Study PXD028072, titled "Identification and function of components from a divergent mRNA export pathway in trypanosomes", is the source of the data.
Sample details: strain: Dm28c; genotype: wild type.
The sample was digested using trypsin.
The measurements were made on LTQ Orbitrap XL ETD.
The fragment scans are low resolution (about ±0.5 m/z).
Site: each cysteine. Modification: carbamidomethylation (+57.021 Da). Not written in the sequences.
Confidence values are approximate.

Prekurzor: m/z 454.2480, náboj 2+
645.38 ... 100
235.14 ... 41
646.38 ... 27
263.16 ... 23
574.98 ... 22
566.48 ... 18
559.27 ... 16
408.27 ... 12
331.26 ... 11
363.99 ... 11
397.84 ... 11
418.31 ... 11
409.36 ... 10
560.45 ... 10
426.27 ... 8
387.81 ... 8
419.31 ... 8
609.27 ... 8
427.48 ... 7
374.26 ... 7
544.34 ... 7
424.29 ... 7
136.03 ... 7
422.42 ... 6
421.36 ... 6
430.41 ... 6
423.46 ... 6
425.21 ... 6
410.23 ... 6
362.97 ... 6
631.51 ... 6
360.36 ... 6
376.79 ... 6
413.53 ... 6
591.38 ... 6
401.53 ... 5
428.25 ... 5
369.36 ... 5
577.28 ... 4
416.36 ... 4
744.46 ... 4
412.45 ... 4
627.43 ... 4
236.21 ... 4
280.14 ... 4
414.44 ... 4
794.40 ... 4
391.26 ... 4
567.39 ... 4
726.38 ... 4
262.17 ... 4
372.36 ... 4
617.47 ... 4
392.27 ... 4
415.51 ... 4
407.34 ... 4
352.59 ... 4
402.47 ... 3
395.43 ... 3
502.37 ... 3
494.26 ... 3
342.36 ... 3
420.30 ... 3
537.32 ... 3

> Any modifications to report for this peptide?
None.

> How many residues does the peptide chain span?
8 residues long.

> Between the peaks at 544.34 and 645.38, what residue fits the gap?
The observed gap, 101.04, agrees with the residue mass of threonine (T), 101.05.

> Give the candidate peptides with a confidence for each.
YVTNVSPK - confident, 99%

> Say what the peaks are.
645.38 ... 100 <y6+>
235.14 ... 41 <a2+>
646.38 ... 27 <?>
263.16 ... 23 <b2+>
574.98 ... 22 <?>
566.48 ... 18 <?>
559.27 ... 16 <b5-H2O+>
408.27 ... 12 <?>
331.26 ... 11 <y3+>
363.99 ... 11 <?>
397.84 ... 11 <?>
418.31 ... 11 <?>
409.36 ... 10 <?>
560.45 ... 10 <?>
426.27 ... 8 <?>
387.81 ... 8 <?>
419.31 ... 8 <?>
609.27 ... 8 <?>
427.48 ... 7 <?>
374.26 ... 7 <?>
544.34 ... 7 <y5+>
424.29 ... 7 <?>
136.03 ... 7 <?>
422.42 ... 6 <?>
421.36 ... 6 <?>
430.41 ... 6 <?>
423.46 ... 6 <?>
425.21 ... 6 <?>
410.23 ... 6 <?>
362.97 ... 6 <?>
631.51 ... 6 <?>
360.36 ... 6 <?>
376.79 ... 6 <?>
413.53 ... 6 <?>
591.38 ... 6 <?>
401.53 ... 5 <?>
428.25 ... 5 <?>
369.36 ... 5 <?>
577.28 ... 4 <b5+>
416.36 ... 4 <?>
744.46 ... 4 <?>
412.45 ... 4 <?>
627.43 ... 4 <y6-H2O+>
236.21 ... 4 <?>
280.14 ... 4 <?>
414.44 ... 4 <?>
794.40 ... 4 <?>
391.26 ... 4 <?>
567.39 ... 4 <?>
726.38 ... 4 <?>
262.17 ... 4 <?>
372.36 ... 4 <?>
617.47 ... 4 <?>
392.27 ... 4 <?>
415.51 ... 4 <?>
407.34 ... 4 <?>
352.59 ... 4 <?>
402.47 ... 3 <?>
395.43 ... 3 <?>
502.37 ... 3 <?>
494.26 ... 3 <?>
342.36 ... 3 <?>
420.30 ... 3 <?>
537.32 ... 3 <?>